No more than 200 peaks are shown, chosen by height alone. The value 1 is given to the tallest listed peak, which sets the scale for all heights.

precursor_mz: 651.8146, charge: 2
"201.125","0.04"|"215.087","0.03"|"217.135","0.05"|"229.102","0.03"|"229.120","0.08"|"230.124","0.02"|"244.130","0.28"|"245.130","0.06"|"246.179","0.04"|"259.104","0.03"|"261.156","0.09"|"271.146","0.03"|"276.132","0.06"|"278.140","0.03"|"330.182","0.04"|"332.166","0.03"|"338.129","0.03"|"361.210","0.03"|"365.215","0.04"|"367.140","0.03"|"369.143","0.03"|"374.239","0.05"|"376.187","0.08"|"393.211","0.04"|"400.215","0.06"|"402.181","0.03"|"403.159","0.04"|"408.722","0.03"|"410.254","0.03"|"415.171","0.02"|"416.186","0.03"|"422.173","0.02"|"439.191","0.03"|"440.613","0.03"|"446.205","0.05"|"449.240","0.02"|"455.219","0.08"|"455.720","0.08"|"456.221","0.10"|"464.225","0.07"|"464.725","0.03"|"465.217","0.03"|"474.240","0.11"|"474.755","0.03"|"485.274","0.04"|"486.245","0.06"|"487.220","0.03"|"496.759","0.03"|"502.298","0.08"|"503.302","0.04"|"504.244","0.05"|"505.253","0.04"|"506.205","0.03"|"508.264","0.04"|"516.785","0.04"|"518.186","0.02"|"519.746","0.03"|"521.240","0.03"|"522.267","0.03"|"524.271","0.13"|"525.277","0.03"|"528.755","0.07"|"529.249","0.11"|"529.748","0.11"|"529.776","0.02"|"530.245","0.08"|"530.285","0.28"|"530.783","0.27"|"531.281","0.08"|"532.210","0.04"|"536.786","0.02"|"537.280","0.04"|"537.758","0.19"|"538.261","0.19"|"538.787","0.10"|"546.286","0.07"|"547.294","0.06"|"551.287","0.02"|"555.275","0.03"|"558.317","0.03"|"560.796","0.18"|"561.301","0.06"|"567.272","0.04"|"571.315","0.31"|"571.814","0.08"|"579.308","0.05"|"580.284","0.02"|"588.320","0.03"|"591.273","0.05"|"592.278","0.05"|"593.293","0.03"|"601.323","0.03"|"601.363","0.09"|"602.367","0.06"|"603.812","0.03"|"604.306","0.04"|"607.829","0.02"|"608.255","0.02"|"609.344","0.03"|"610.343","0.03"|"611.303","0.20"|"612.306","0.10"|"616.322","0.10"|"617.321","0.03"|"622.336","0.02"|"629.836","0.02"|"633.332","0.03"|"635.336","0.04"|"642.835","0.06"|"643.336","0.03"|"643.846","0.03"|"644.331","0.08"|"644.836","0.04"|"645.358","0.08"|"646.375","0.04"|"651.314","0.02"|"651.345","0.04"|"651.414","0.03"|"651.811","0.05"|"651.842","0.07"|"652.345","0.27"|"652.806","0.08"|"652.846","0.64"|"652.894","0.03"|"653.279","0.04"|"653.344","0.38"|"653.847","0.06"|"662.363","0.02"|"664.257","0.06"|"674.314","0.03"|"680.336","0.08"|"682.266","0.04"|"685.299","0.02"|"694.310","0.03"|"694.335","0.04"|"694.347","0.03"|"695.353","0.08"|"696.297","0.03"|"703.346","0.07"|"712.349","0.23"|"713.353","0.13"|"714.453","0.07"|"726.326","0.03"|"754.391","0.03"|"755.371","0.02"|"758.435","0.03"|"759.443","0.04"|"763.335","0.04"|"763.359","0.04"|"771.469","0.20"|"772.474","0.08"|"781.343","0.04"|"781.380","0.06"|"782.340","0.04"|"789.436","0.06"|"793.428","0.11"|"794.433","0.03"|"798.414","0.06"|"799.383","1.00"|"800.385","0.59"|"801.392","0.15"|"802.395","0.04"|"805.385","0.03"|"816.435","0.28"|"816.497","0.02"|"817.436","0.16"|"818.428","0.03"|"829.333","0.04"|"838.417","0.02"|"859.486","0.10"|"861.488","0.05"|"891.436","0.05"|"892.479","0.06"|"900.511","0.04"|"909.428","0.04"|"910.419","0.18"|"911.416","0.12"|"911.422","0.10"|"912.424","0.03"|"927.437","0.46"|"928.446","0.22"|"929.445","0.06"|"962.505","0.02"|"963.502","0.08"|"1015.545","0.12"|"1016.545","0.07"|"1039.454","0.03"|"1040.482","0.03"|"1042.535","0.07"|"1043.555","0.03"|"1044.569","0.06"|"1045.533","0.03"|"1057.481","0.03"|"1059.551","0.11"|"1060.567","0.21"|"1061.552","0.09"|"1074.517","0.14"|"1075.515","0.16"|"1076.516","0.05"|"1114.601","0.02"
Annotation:
y2 246.179
y3 361.210
y4 524.271
y5 611.303
y6 712.349
y7 799.383
y8 927.437
y8²⁺ 464.225
y9 1074.517
y9²⁺ 537.758
b2 229.120
b3 376.187
b4 504.244
b5 591.273
y5-H2O 593.293
y6-H2O 694.335
y7-H2O 781.380
y8-H2O 909.428
y8-NH3 910.419
y8-H2O²⁺ 455.219
y9-NH3 1057.481
y9-H2O²⁺ 528.755
y9-NH3²⁺ 529.249
b4-NH3 487.220
b6-H2O 674.314
a2 201.125
prec²⁺ 651.811
b2 M+1 230.124
y8-H2O²⁺ M+1 455.720
y8²⁺ M+1 464.725
y4 M+1 525.277
y9-NH3²⁺ M+1 529.748
y9-NH3²⁺ M+2 530.245
y9²⁺ M+1 538.261
y5 M+1 612.306
y6 M+1 713.353
y7 M+1 800.385
y7 M+2 801.392
y7 M+3 802.395
y8-NH3 M+1 911.416
y8-NH3 M+1 911.422
y8-NH3 M+2 912.424
y8 M+1 928.446
y9 M+1 1075.515
y9 M+2 1076.516
Possible identities: {"DLFQSTSYDVK": "high"}
Modifications: none; Precursor mass error: +0.5 ppm; Explained intensity: 37%; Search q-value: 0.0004; Observed mass: 1301.615 Da; Order not shown by the fragments: D1-L2, V10-K11
Probable co-eluting peptide: GMVDEGLVQINK/2 at m/z 651.84, with y2 261.156, y3 374.239, y4 502.298, b5 532.210, y5 601.363, y6 714.453, y7 771.469, y8 900.511, b9 929.445, y9 1015.545

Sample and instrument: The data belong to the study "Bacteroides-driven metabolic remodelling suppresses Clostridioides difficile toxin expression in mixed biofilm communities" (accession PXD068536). Biological source: Phocaeicola dorei CL02T00C15. The study asks how Bacteroides species change Clostridioides difficile toxin expression in mixed biofilms. Proteomics compares Phocaeicola (Bacteroides) dorei biofilms grown alone with biofilms co-cultured with C. difficile, three biological replicates each. Sample details: strain: CL02T00C15; medium: SAB+ broth. Proteins were digested with trypsin. Data were collected on timsTOF Pro.